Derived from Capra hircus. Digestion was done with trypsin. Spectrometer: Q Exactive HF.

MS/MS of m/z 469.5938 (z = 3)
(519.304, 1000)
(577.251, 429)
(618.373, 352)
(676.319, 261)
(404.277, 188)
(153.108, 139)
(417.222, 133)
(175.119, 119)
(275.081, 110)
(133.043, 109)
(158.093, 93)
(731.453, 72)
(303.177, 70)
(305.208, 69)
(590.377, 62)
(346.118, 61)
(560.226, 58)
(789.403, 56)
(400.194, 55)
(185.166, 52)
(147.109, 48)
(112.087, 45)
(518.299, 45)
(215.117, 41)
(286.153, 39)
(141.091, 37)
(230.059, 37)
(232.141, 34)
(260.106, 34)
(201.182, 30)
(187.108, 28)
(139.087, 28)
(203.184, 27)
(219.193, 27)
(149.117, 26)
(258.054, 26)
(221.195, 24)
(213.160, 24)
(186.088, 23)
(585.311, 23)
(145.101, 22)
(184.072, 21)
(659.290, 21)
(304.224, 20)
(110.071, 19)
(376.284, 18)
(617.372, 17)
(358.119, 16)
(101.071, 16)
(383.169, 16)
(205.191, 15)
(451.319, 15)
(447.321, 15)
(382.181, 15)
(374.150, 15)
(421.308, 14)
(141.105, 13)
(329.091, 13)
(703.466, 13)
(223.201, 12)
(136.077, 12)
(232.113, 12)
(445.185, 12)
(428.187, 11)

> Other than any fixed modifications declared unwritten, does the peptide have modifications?
Yes. Mods: an iTRAQ 8-plex tag on the N-terminus and carbamidomethylation on C6.

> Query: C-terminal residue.
R, that is, arginine.

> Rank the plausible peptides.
{"(itraq8)-VDVLVC(cam)NAGR": "very strong"}

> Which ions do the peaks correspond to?
y1 175.119
y2 232.141
y3 303.177
y4 417.222
y5 577.251
y6 676.319
y7 789.403
b1 404.277
b2 519.304
b3 618.373
b4 731.453
y1-NH3 158.093
y2-NH3 215.117
y3-NH3 286.153
y4-NH3 400.194
y5-NH3 560.226
y6-NH3 659.290
a1 376.284
a3 590.377
a4 703.466
int(VL-CO) 185.166
int(NA) 186.088
int(VL) 213.160
int(VC(cam)-CO) 232.113
int(VC(cam)) 260.106
int(C(cam)N) 275.081
int(C(cam)NA) 346.118
int(VC(cam)N) 374.150
int(VC(cam)NA) 445.185
R-NH3 immonium 112.087
C(cam) immonium 133.043

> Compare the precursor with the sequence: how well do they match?
The theoretical value, m/z 469.5958, yields a relative error of -4.2 ppm.